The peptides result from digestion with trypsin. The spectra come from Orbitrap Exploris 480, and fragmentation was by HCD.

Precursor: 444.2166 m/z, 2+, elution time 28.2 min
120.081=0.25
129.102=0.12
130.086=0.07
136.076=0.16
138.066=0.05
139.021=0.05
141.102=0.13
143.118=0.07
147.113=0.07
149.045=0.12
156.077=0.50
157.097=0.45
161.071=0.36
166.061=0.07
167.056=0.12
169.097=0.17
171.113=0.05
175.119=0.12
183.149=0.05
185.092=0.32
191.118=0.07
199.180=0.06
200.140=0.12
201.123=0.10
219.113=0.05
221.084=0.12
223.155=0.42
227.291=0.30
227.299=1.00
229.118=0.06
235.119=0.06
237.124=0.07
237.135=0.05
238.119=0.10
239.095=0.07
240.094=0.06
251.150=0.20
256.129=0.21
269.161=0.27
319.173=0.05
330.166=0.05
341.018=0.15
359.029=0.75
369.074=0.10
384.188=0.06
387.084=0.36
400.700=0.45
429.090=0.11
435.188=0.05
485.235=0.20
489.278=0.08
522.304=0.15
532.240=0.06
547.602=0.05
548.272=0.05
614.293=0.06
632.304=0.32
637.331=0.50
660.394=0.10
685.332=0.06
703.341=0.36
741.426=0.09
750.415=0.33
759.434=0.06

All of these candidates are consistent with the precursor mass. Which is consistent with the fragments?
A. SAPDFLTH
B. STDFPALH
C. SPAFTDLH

Result: C, SPAFTDLH. The b and y ion matches total 4 for A, 3 for B and 9 for C.

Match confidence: almost certain
Marked peaks:
imm(F) 120.081
y1-H2O 138.066
y1 156.077
a2 157.097
b2 185.092
b3-H2O 238.119
y2-H2O 251.150
b3 256.129
y2 269.161
int(TDL) 330.166
y3 384.188
y7 2+ 400.700
int(AFTD) 435.188
y4 485.235
int(PAFTD) 532.240
y5-H2O 614.293
y5 632.304
y6-H2O 685.332
y6 703.341